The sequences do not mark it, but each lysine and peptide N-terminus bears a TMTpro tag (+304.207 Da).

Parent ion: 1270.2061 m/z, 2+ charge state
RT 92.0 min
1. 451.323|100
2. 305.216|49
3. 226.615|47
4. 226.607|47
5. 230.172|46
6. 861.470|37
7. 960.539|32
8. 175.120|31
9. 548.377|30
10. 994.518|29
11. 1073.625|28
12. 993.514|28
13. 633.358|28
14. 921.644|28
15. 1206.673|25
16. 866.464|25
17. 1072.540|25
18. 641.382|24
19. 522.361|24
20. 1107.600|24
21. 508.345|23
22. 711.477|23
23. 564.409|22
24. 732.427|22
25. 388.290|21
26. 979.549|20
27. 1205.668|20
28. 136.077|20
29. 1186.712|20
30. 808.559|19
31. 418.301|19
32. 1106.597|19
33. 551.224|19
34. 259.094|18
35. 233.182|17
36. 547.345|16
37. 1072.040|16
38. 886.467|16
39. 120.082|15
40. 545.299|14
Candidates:
#1 AQEVEVLLSENEMLQAK | 99%
Mods: only the fixed ones
Molecular formula: C98[13C]14H189N23[15N]4O36S
Precursor error: +4.6 ppm
Share of listed intensity explained: 31%
Bond coverage: 8 of 16
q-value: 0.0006
Neutral mass: 2538.398 Da
Order not fixed by the main ion series: A1-E3, S9-Q15
Annotated peaks:
1. 451.323|100 [y1]
2. 305.216|49 [whole tag]
3. 226.615|47 [none]
4. 226.607|47 [none]
5. 230.172|46 [none]
6. 861.470|37 [b5]
7. 960.539|32 [b6]
8. 175.120|31 [none]
9. 548.377|30 [none]
10. 994.518|29 [none]
11. 1073.625|28 [b7]
12. 993.514|28 [none]
13. 633.358|28 [b3]
14. 921.644|28 [none]
15. 1206.673|25 [none]
16. 866.464|25 [none]
17. 1072.540|25 [none]
18. 641.382|24 [none]
19. 522.361|24 [y2]
20. 1107.600|24 [none]
21. 508.345|23 [none]
22. 711.477|23 [none]
23. 564.409|22 [none]
24. 732.427|22 [b4]
25. 388.290|21 [none]
26. 979.549|20 [none]
27. 1205.668|20 [none]
28. 136.077|20 [none]
29. 1186.712|20 [b8]
30. 808.559|19 [none]
31. 418.301|19 [none]
32. 1106.597|19 [none]
33. 551.224|19 [none]
34. 259.094|18 [none]
35. 233.182|17 [none]
36. 547.345|16 [none]
37. 1072.040|16 [none]
38. 886.467|16 [none]
39. 120.082|15 [none]
40. 545.299|14 [none]

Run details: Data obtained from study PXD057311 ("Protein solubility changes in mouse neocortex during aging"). The biological source of the sample is Mus musculus. The sample: run type: fraction series; material: neocortex; fraction: basic pH fraction 64. For digestion, trypsin was used. The fragmentation method was HCD, and the measurements were made on Orbitrap Exploris 480.